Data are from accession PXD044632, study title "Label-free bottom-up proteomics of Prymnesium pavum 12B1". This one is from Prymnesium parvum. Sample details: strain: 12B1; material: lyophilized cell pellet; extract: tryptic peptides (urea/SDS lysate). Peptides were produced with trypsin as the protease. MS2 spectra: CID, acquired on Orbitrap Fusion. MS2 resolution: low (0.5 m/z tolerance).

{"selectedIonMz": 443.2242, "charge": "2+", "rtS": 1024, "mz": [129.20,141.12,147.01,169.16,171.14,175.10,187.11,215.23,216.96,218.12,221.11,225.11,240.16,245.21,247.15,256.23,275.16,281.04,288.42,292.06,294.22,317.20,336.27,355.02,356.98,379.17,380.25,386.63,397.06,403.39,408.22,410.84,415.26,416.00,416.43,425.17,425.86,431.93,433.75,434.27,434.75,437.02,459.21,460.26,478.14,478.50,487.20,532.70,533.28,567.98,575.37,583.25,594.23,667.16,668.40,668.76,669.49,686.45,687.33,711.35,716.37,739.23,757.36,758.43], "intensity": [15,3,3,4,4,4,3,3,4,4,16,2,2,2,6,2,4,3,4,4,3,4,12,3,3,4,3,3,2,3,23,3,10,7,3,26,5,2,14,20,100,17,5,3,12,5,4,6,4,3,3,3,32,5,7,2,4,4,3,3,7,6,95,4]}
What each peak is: {"129.20": "y1-18", "147.01": "y1", "275.16": "b2-17", "292.06": "b2", "294.22": "y2", "408.22": "y3", "434.27": "precursor-18^2", "478.14": "b4", "594.23": "y5", "711.35": "a6", "757.36": "y6", "758.43": "y6 iso1"}
Putative peptide: KYADNFK (99%)
Modifications: none
Formula: C41H60N10O12
Mass error: -6.1 ppm
Matched intensity: 38%
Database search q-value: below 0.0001
Protein match: NADH dehydrogenase [ubiquinone] iron-sulfur protein 4, mitochondrial (AB1Y20_013435, A0AB34IIN7)
Residues: 142-148
Measured neutral mass: 884.434 Da